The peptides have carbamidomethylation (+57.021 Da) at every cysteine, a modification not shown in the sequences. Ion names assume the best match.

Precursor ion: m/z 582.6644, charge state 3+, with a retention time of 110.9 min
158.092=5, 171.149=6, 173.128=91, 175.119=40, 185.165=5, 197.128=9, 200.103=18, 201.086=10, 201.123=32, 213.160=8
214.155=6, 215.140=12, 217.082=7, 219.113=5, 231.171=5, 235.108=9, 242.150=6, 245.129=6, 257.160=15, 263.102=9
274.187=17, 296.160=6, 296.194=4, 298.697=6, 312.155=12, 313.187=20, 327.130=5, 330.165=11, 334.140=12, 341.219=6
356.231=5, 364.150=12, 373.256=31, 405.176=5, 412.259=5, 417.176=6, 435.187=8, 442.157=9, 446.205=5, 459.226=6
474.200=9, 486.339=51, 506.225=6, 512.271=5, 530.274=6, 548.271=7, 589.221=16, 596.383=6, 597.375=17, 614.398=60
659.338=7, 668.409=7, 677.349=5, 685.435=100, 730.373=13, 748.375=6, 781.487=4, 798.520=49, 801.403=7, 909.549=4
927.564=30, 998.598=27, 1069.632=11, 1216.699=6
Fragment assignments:
175.12	y1
274.19	y2
373.26	y3
486.34	y4
614.40	y5
685.44	y6
798.52	y7
927.56	y8
998.60	y9
1069.63	y10
1216.70	y11
201.12	b2
677.35	b6
158.09	y1-NH3
257.16	y2-NH3
356.23	y3-NH3
597.38	y5-NH3
668.41	y6-NH3
781.49	y7-NH3
909.55	y8-H2O
296.19	b3-H2O
512.27	b5-H2O
659.34	b6-H2O
730.37	b7-H2O
173.13	a2
185.17	internal VL-CO
197.13	internal LT-H2O
200.10	internal AQ
201.09	internal AE
213.16	internal VL
214.16	internal QL-CO
215.14	internal LT
217.08	internal TD
219.11	internal FA
235.11	internal DF-CO
242.15	internal QL
263.10	internal DF
312.16	internal LTD-H2O
313.19	internal LAQ
330.17	internal LTD
334.14	internal DFA
341.22	internal QLV
364.15	internal TDF
405.18	internal DFAA
435.19	internal TDFA
Best match: TVLTDFAAELAQLVVR, probability 99%
Modifications: none | Molecular formula: C79H132N20O24 | Theoretical neutral mass: 1744.9723 Da | Precursor error: -0.6 ppm | Backbone bonds with an ion: 12 of 15 | Source protein: Arginine biosynthesis bifunctional protein ArgJ, mitochondrial (MMYC01_207976, A0A175VVU7) | Protein positions: 309-324 | Species: Madurella mycetomatis | Precursor neutral mass: 1744.971 Da | Stretches of unproven order: T1-V2, L3-D5

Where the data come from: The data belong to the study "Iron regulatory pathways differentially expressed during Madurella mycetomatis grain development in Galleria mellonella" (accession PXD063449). The sample comes from Madurella mycetomatis. Sample conditions: strain: MM55; material: mycelia; treatment: iron limitation; time: 7 days; medium: iron-deplete yeast nitrogen base with glucose and glutamine, pH 6.5; extract: SDS lysate, FASP tryptic digest. The peptides come from proteins digested with trypsin. Acquisition: HCD on Q Exactive.